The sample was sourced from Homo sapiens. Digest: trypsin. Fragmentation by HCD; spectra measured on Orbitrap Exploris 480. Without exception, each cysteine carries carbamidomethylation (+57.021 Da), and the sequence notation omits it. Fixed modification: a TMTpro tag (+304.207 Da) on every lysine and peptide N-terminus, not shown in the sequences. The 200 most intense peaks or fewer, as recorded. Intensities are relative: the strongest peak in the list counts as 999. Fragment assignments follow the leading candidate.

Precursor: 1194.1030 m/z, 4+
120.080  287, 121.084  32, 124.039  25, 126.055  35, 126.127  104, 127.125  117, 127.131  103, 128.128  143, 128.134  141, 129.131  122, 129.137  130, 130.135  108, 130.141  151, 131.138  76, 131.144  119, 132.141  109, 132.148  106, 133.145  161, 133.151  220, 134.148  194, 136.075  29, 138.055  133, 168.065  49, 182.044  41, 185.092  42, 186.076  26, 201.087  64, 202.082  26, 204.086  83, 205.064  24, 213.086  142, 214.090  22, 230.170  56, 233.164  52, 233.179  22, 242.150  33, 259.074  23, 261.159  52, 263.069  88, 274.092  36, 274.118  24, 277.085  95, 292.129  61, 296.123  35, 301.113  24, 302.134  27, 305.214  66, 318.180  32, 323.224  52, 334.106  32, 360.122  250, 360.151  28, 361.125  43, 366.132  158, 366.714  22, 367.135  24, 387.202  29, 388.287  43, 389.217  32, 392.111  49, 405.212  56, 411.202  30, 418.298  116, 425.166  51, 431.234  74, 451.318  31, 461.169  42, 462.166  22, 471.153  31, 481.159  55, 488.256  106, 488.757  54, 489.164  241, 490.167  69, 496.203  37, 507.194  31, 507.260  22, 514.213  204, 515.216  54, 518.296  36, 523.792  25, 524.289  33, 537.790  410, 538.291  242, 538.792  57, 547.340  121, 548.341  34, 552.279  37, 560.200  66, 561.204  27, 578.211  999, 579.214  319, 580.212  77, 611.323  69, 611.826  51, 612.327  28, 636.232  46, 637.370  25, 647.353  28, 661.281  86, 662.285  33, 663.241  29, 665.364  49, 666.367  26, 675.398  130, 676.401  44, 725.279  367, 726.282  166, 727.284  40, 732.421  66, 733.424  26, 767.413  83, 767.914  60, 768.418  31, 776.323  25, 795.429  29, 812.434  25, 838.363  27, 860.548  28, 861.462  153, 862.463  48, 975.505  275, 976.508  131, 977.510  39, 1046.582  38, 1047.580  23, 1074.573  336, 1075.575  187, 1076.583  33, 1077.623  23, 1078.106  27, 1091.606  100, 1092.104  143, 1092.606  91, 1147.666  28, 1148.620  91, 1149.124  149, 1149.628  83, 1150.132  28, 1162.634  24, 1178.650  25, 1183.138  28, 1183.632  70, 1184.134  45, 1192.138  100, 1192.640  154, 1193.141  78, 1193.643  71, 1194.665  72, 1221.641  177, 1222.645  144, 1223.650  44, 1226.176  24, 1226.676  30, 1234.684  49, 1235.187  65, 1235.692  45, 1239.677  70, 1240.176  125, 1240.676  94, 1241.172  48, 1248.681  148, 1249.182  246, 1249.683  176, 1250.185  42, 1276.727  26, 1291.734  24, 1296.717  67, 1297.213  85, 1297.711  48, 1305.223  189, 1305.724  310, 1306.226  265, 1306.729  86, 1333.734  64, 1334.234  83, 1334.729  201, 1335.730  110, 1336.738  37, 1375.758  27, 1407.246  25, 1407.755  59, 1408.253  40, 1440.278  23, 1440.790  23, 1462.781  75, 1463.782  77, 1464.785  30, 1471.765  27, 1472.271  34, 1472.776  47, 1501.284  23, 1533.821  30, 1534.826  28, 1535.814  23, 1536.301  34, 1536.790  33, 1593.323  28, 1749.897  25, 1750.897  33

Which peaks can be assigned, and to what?
366.132 = y3; 481.159 = y4; 578.211 = y5; 725.279 = y6; 838.363 = y7; 418.298 = b1; 547.340 = b2; 675.398 = b3; 732.421 = b4; 861.462 = b5; 975.505 = b6; 1074.573 = b7; 1221.641 = b8; 1334.729 = b9; 1462.781 = b10; 1533.821 = b11; 1749.897 = b13; 1091.606 = b14++; 1148.620 = b15++; 1192.138 = b16++; 1248.681 = b17++; 1305.223 = b18++; 1333.734 = b19++; 1407.246 = b20++; 1471.765 = b21++; 201.087 = y2-H2O; 302.134 = y3-CH4SO; 514.213 = y5-CH4SO; 560.200 = y5-H2O; 661.281 = y6-CH4SO; 1183.138 = b16-H2O++; 1183.632 = b16-NH3++; 1239.677 = b17-H2O++; 1240.176 = b17-NH3++; 1296.717 = b18-NH3++; 1046.582 = a7; 1193.643 = a8; 1306.729 = a9; 185.092 = internal-PD-CO; 202.082 = internal-NS; 205.064 = internal-GM[+15.9949]; 213.086 = internal-PD; 233.164 = internal-FL-CO; 242.150 = internal-LQ; 259.074 = internal-M[+15.9949]E-H2O; 261.159 = internal-FL; 263.069 = internal-DM[+15.9949]; 274.118 = internal-FSG-H2O; 277.085 = internal-M[+15.9949]E; 292.129 = internal-FSG; 301.113 = internal-GEN; 318.180 = internal-GFL; 334.106 = internal-GM[+15.9949]E; 360.122 = internal-PDM[+15.9949]; 389.217 = internal-FLQ; 392.111 = internal-DM[+15.9949]E; 405.212 = internal-IFSG; 431.234 = internal-LLGM[+15.9949]; 489.164 = internal-PDM[+15.9949]E; 507.194 = internal-FPDM[+15.9949]; 120.080 = immonium F; 305.214 = intact tag; 126.127 = tag reporter; 127.125 = tag reporter; 127.131 = tag reporter; 128.128 = tag reporter; 128.134 = tag reporter; 129.131 = tag reporter; 129.137 = tag reporter; 130.135 = tag reporter; 130.141 = tag reporter; 131.138 = tag reporter; 131.144 = tag reporter; 132.141 = tag reporter; 132.148 = tag reporter; 133.145 = tag reporter; 133.151 = tag reporter; 134.148 = tag reporter; 121.084 = immonium F iso1; 214.090 = internal-PD iso1; 361.125 = internal-PDM[+15.9949] iso1; 367.135 = y3 iso1; 490.167 = internal-PDM[+15.9949]E iso1; 515.216 = y5-CH4SO iso1; 548.341 = b2 iso1; 561.204 = y5-H2O iso1; 579.214 = y5 iso1; 580.212 = y5 iso2; 662.285 = y6-CH4SO iso1; 676.401 = b3 iso1; 726.282 = y6 iso1; 727.284 = y6 iso2; 733.424 = b4 iso1; 862.463 = b5 iso1; 976.508 = b6 iso1; 977.510 = b6 iso2; 1047.580 = a7 iso1; 1075.575 = b7 iso1; 1076.583 = b7 iso2; 1092.104 = b14++ iso1; 1092.606 = b14++ iso2; 1149.124 = b15++ iso1; 1149.628 = b15++ iso2; 1150.132 = b15++ iso3; 1184.134 = b16-NH3++ iso1; 1192.640 = b16++ iso1; 1193.141 = b16++ iso2; 1222.645 = b8 iso1; 1223.650 = b8 iso2; 1240.676 = b17-NH3++ iso1; 1241.172 = b17-NH3++ iso2; 1249.182 = b17++ iso1; 1249.683 = b17++ iso2; 1250.185 = b17++ iso3; 1297.213 = b18-NH3++ iso1; 1297.711 = b18-NH3++ iso2; 1305.724 = b18++ iso1; 1306.226 = b18++ iso2; 1334.234 = b19++ iso1; 1335.730 = b9 iso1; 1336.738 = b9 iso2; 1407.755 = b20++ iso1; 1408.253 = b20++ iso2; 1463.782 = b10 iso1; 1464.785 = b10 iso2; 1472.271 = b21++ iso1; 1472.776 = b21++ iso2; 1534.826 = b11 iso1; 1750.897 = b13 iso1

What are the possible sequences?
LEQGENVFLQATDKNSLLGM[+15.9949]EGANSIFSGFLLFPDM[+15.9949]EA - 99%

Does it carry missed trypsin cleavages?
1 altogether: after K14.

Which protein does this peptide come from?
Complement C1q subcomponent subunit B (C1QB, P02746), residues 216 to 253.

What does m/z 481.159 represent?
m/z 481.159 is assigned as y4, that is, the last 4 residues (DMEA), charge 1+.